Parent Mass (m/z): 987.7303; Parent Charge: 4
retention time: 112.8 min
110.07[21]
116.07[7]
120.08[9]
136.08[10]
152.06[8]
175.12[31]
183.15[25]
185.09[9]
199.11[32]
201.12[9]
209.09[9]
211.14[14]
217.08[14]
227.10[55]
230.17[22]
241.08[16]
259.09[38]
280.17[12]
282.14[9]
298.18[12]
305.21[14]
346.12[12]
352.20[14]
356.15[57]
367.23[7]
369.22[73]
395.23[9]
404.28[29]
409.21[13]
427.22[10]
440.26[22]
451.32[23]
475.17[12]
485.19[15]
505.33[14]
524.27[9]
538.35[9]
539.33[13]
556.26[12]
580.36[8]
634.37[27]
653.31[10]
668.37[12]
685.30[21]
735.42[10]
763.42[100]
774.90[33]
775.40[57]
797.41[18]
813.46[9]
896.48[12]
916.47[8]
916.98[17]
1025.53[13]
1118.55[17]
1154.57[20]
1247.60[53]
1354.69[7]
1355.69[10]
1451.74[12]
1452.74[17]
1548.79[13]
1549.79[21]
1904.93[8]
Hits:
#1 (tmtpro)-VTEEPEEEPISEEEIPEEPPSIEEVEEVAPPR (near certain, 99%)
Modified residues: a TMTpro tag on the N-terminus; Chemical formula: C165[13C]7H268N36[15N]2O67; Backbone bonds with an ion: 18 of 31; From protein: Titin (TTN, Q8WZ42); Position in protein: 11164-11195; Observed mass: 3946.892 Da; Stretches of unproven order: P5-E7, P9-E18, S21-I22
Peak assignments: 175.12 (y1) | 183.15 (internal PI-CO) | 185.09 (internal PS) | 199.11 (internal EP-CO) | 201.12 (internal IS) | 209.09 (internal EP-H2O) | 211.14 (internal PI) | 217.08 (internal SE) | 227.10 (internal EP) | 241.08 (internal EE-H2O) | 259.09 (internal EE) | 280.17 (internal PIS-H2O) | 282.14 (internal PPS) | 298.18 (internal PIS) | 305.21 (whole tag) | 346.12 (internal SEE) | 352.20 (y3-NH3) | 356.15 (internal EEP) | 369.22 (y3) | 395.23 (internal PPSI) | 404.28 (b1) | 427.22 (internal EPIS) | 440.26 (y4) | 475.17 (internal SEEE) | 485.19 (internal EEPE) | 505.33 (b2) | 524.27 (internal PPSIE) | 539.33 (y5) | 556.26 (internal PISEE) | 634.37 (b3) | 653.31 (internal PPSIEE) | 668.37 (y6) | 685.30 (internal PISEEE) | 735.42 (a4) | 763.42 (b4) | 774.90 (y14²⁺) | 775.40 (y14²⁺ iso1) | 797.41 (y7) | 896.48 (y8) | 1025.53 (y9) | 1118.55 (b7) | 1154.57 (y10) | 1247.60 (b8) | 1354.69 (y12) | 1355.69 (y12 iso1) | 1451.74 (y13) | 1452.74 (y13 iso1) | 1548.79 (y14) | 1549.79 (y14 iso1)

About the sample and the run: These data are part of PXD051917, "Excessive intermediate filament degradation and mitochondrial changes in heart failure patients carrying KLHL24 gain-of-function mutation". This one is from Homo sapiens. The digest was prepared with trypsin. MS instrument: Orbitrap Exploris 480 | fragmentation: HCD.